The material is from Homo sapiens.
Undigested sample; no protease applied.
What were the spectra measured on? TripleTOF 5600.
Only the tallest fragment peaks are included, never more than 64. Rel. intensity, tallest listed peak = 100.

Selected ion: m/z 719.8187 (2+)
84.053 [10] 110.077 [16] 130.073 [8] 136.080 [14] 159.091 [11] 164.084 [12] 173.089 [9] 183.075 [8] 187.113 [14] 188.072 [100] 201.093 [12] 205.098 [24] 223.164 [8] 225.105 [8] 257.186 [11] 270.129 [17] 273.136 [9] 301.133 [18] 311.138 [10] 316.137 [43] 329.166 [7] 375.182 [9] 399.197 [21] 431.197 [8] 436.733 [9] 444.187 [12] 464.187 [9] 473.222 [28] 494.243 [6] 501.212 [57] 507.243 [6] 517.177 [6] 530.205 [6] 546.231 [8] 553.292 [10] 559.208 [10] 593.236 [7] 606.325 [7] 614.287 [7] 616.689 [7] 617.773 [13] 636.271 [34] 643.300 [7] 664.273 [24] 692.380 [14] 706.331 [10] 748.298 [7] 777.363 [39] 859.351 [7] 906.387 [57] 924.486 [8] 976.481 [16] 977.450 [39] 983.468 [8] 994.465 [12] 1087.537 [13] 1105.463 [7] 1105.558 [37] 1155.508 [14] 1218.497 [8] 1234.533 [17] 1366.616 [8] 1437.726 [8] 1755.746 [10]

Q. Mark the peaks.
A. 205.10: y1, 501.21: b4, 664.27: b5, 777.36: b6, 906.39: b7, 977.45: b8, 1234.53: b10, 617.77: b10(2+), 444.19: y3-H2O, 183.08: b2-H2O, 173.09: a2, 593.24: int EYHY, 159.09: immonium W

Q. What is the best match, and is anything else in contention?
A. AEYHYLEAQEW (confident, 99%)